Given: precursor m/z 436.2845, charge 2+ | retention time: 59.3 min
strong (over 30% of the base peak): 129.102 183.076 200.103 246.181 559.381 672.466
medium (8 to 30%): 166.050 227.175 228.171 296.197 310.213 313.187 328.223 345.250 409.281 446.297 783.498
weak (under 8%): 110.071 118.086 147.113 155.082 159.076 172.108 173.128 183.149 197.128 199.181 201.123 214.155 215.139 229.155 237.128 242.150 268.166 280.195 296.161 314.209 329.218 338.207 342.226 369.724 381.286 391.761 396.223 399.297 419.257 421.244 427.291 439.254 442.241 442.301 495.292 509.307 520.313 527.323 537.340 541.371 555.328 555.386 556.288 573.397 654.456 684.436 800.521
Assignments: y1 (118.086), a2 (172.108), int TV-CO (173.128), b2-NH3 (183.076), int IL-CO (199.181), b2 (200.103), int TV (201.123), int QI-CO (214.155), y4-NH3^2 (215.139), int IL (227.175), y2-H2O (228.171), y2-NH3 (229.155), int QI (242.150), y2 (246.181), y5^2 (280.195), b3-NH3 (296.161), int LTV-H2O (296.197), b3 (313.187), int LTV (314.209), y3-NH3 (328.223), int TVK (329.218), y3 (345.250), y7-H2O^2 (391.761), int ILTV (427.291), int LTVK (442.301), y4 (446.297), b5-H2O (509.307), b5 (527.323), y5-H2O (541.371), y5 (559.381), y6-H2O (654.456), y6 (672.466), y7-NH3 (783.498), y7 (800.521)
Leading candidate: AQILTVKV (99%)
Calculated monoisotopic mass: 870.5539 Da | Precursor error: +0.7 ppm | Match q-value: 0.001

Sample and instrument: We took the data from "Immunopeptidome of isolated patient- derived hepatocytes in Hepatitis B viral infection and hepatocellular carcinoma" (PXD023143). Organism of origin: Homo sapiens. Experimental condition: extract: HLA-I bound peptides (immunoprecipitation). Proteolytic digestion was not part of the sample preparation. Instrument: Orbitrap Fusion Lumos (fragmentation by HCD).